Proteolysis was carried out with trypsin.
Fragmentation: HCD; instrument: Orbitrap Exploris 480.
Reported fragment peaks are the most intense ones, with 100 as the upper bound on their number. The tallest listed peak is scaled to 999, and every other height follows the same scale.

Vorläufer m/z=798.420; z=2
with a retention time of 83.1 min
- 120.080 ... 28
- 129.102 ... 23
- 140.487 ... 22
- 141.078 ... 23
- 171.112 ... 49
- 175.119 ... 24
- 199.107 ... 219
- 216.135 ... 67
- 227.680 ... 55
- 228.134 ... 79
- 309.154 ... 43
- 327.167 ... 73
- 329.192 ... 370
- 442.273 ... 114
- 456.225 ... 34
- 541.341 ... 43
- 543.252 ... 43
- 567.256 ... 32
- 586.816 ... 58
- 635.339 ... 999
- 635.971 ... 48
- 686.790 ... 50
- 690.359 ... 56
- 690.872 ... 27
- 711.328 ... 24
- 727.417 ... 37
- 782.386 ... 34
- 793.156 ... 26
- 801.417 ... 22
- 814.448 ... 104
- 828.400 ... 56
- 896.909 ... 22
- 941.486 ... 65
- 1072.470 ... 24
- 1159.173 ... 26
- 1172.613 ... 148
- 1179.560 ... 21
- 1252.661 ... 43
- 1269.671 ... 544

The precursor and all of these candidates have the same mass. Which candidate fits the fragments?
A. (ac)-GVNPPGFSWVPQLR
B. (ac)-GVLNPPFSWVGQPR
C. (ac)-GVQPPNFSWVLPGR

Choose C, (ac)-GVQPPNFSWVLPGR. Counting the matched b and y ions gives 2 for A, 2 for B and 13 for C.

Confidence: 0.99
Fragment ions:
- immonium F, 120.080
- a2, 171.112
- y1, 175.119
- b2, 199.107
- int. VQ, 228.134
- b3-H2O, 309.154
- b3, 327.167
- y3, 329.192
- y4, 442.273
- int. PPNF, 456.225
- y5, 541.341
- int. PPNFS, 543.252
- y10^2, 586.816
- y11^2, 635.339
- y12-H2O^2, 690.359
- y6, 727.417
- b7, 782.386
- y7, 814.448
- y10, 1172.613
- y11-NH3, 1252.661
- y11, 1269.671